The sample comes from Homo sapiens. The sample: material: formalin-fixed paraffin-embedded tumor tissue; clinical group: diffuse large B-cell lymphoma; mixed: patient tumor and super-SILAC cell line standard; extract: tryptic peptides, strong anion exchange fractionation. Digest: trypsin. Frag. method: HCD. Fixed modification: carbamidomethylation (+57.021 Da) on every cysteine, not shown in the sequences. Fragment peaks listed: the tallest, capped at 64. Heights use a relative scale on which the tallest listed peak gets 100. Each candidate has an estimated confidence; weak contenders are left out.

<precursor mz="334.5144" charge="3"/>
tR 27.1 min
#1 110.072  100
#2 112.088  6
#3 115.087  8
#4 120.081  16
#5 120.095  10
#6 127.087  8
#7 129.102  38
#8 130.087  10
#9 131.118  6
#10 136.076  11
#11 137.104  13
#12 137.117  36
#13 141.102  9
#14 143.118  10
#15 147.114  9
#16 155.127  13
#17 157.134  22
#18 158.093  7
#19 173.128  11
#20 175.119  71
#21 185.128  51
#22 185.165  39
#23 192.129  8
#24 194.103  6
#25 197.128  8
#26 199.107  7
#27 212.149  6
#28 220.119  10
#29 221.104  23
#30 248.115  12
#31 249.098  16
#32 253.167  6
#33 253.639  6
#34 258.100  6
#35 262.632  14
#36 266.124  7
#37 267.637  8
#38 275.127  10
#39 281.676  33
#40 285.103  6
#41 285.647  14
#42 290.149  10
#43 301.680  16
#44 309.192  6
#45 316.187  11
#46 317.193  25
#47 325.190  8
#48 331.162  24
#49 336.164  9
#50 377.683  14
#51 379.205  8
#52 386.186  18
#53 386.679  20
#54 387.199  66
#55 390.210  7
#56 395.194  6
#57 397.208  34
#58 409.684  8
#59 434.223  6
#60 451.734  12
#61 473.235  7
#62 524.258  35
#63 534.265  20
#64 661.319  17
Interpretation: VIQHHPDR
Probability: 99%
Molecular formula: C43H68N16O12 | Intensity explained: 43% | Cleavages seen: 7 of 7 | From protein: THO complex subunit 7 (THOC7, Q6I9Y2) | Taxon: Homo sapiens
Ion assignments: immonium H = 110.072, y1 = 175.119, y3 = 387.199, a2 = 185.165, y4 = 524.258, y5 2+ = 331.162, y6-NH3 2+ = 386.679, y6-H2O 2+ = 386.186, y5 = 661.319, y4 2+ = 262.632, y7 2+ = 451.734, HH internal = 275.127, y2 = 290.149, y1-NH3 = 158.093, QH internal = 266.124, immonium R-NH3 = 112.088, y6 2+ = 395.194, y3 2+ = 194.103